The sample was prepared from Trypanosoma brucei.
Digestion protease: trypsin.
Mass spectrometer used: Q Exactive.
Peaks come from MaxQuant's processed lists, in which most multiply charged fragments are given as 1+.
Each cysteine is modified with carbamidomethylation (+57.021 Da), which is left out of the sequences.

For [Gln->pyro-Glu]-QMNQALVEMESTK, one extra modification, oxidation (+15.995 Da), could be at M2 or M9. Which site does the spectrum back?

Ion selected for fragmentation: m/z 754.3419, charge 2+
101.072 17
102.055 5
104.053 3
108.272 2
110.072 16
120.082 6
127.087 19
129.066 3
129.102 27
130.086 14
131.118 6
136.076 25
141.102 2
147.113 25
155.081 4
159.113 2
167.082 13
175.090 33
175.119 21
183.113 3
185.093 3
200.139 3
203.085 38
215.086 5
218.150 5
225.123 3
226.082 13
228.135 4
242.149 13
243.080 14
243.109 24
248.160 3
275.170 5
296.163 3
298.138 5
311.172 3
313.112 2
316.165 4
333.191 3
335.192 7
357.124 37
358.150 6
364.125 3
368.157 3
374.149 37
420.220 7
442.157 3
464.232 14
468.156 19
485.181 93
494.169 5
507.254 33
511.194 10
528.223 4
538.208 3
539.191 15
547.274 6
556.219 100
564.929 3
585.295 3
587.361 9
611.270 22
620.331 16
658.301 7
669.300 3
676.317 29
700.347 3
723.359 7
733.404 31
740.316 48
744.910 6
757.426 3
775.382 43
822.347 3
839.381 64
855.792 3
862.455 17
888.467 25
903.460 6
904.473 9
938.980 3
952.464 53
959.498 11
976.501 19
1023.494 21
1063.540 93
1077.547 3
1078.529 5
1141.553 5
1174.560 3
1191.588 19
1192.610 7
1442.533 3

The location is M9: [Gln->pyro-Glu]-QMNQALVEM[Oxidation]ESTK. The ion evidence from b4 at 485.181, b5 at 556.219 and y7 at 839.381 matches a modified M9 and not a modification on M2.

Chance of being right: 0.99
Peak labels: y1 (147.113); y2 (248.160); y3 (335.192); y4 (464.232); y5 (611.270); y6 (740.316); y7 (839.381); y8 (952.464); y9 (1023.494); b2 (243.080); b3 (357.124); b4 (485.181); b5 (556.219); b6 (669.300); y1-H2O (129.102); y1-NH3 (130.086); y5-CH4SO (547.274); y6-CH4SO (676.317); y7-CH4SO (775.382); y7-NH3 (822.347); y8-CH4SO (888.467); y9-CH4SO (959.498); b4-NH3 (468.156); b5-H2O (538.208); b5-NH3 (539.191); a2 (215.086); a5 (528.223); int(NQ) (243.109); int(MNQ) (374.149); Imm-Q (101.072); Imm-E (102.055); Imm-M (104.053)